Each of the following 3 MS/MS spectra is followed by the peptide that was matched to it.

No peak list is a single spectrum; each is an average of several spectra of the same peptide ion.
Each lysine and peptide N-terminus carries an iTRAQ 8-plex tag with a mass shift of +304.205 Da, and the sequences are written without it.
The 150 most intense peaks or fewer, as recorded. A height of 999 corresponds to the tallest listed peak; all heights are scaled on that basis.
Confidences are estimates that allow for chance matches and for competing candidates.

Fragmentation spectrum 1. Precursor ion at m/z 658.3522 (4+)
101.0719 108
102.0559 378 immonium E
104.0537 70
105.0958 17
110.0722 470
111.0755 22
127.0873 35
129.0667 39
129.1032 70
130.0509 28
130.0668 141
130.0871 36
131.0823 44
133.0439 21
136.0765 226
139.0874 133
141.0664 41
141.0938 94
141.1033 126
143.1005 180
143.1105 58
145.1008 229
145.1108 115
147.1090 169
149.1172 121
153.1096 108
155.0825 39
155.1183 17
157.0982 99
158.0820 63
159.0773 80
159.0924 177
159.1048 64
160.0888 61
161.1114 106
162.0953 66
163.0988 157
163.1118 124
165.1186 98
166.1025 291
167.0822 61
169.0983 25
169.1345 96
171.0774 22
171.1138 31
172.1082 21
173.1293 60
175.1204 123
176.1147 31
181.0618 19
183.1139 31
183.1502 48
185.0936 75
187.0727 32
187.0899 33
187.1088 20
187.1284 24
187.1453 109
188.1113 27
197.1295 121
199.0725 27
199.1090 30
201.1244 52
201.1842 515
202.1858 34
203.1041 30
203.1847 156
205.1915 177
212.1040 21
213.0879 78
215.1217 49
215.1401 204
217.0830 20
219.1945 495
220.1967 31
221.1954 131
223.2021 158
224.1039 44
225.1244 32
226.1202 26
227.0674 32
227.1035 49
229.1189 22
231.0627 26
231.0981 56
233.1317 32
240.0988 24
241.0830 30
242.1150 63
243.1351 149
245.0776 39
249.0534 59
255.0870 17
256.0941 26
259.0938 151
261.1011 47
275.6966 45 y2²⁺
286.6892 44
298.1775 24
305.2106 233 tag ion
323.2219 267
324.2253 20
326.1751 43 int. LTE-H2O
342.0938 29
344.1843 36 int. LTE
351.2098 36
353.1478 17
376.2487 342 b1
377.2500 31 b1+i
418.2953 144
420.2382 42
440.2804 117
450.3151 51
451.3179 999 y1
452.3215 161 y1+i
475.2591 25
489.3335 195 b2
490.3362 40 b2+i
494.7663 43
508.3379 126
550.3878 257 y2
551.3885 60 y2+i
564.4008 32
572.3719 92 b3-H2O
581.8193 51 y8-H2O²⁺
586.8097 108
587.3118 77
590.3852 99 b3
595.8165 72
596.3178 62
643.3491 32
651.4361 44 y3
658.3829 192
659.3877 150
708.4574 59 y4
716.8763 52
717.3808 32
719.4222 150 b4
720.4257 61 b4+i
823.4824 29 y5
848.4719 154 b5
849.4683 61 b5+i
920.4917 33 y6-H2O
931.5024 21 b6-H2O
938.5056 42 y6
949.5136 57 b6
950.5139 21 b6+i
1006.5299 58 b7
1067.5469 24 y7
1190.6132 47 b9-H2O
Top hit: ALTEETGTTIEIEDDGTVK
Confidence in the match: high
Modified residues: only the fixed ones | Elemental formula: C98[13C]14H188N26[15N]2O43 | Bonds covered: 14 of 18

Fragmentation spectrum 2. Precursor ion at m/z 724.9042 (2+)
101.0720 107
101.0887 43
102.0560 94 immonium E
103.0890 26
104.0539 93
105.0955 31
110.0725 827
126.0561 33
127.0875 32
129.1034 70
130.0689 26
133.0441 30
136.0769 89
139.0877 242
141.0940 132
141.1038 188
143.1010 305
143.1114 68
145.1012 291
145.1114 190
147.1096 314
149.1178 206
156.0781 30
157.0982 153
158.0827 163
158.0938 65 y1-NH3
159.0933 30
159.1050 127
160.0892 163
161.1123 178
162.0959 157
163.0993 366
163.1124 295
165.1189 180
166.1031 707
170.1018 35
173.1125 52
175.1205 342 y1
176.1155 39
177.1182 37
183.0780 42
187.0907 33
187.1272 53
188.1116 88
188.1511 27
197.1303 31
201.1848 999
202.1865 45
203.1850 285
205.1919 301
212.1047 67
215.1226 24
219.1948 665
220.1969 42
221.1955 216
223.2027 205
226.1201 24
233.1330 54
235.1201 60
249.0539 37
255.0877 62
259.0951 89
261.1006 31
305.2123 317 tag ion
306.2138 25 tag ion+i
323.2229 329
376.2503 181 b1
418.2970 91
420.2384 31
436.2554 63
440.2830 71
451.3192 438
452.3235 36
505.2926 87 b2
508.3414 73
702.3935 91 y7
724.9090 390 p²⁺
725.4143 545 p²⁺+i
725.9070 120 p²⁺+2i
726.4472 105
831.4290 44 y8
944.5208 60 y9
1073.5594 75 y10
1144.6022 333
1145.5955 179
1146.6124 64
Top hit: AELESAALNAR
Confidence in the match: fairly high
Modified residues: only the fixed ones | Elemental formula: C54[13C]7H105N18[15N]O21 | Bonds covered: 5 of 10

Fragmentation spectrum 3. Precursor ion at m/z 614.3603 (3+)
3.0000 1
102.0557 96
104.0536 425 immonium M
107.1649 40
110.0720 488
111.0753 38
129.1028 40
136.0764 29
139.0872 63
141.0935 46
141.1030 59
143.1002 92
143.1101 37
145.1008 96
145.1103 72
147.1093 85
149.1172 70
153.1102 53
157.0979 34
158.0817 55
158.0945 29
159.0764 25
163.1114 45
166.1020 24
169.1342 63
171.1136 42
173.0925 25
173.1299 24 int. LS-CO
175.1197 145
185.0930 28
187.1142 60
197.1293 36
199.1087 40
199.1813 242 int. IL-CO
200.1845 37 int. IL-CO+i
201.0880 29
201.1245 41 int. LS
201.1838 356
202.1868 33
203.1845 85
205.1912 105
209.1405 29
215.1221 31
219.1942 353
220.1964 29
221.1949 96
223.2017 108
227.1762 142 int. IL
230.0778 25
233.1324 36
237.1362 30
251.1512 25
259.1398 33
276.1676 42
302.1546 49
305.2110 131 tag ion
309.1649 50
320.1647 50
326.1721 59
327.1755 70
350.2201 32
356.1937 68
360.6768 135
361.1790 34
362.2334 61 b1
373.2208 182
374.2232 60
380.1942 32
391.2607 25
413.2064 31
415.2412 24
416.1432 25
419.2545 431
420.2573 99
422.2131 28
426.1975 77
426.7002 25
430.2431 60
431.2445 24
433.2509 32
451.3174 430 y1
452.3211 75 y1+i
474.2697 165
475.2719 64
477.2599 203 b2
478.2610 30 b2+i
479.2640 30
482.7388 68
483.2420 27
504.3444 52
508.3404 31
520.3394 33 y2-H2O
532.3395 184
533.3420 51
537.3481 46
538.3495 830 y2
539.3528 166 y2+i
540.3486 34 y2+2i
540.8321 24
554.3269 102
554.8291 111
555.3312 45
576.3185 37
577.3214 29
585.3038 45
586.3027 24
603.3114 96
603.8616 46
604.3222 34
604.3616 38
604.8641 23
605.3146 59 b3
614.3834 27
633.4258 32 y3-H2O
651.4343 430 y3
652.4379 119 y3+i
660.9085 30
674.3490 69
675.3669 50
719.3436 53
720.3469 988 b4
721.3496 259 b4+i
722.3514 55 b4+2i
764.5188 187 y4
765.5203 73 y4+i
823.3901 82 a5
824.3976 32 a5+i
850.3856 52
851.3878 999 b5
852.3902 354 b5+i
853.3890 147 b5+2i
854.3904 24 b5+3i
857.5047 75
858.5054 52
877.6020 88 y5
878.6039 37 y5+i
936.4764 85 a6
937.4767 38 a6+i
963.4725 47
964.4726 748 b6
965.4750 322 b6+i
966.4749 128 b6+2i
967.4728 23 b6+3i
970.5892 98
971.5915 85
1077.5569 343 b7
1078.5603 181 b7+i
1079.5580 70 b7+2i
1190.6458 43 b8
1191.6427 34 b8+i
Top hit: GDQDMILLLSK
Confidence in the match: high
Modified residues: only the fixed ones | Elemental formula: C67[13C]14H141N19[15N]2O24S | Bonds covered: 10 of 10

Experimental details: The sample material stems from Escherichia coli. The peptide ions were fragmented by HCD.